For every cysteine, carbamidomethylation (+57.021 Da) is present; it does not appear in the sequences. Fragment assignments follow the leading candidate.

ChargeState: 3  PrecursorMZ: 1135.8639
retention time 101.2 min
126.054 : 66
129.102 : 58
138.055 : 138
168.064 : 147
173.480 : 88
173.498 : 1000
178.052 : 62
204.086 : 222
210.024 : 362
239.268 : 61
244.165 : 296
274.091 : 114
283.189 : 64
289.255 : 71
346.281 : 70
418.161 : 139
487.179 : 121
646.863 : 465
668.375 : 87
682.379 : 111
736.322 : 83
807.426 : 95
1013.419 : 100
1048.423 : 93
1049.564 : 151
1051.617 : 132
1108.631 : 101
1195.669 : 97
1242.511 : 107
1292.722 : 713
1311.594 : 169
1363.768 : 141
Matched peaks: 1292.722 is y12; 646.863 is y12^2+; 244.165 is y2; 1363.768 is y13; 418.161 is b4; 1051.617 is y9; 487.179 is b5-H2O; 682.379 is y13^2+; 1242.511 is b11; 1108.631 is y10; 1013.419 is b19-NH3^2+; 1195.669 is y11; 1048.423 is b20-H2O^2+; 129.102 is y1-H2O
Peptide matches:
1. DSNTSYTETKDPSCGQEAAAPSGPQLQVLEPK 90%
Mods: only the fixed ones
Theoretical neutral mass: 3404.5678 Da
Mass error: +0.6 ppm
Bond coverage: 8 of 31
Precursor neutral mass: 3404.570 Da

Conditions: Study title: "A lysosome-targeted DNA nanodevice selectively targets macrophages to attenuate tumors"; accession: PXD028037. The biological material was derived from Mus musculus. Peptides were produced with trypsin as the protease. Mass spectrometer: Orbitrap Fusion Lumos. Fragmentation method: HCD.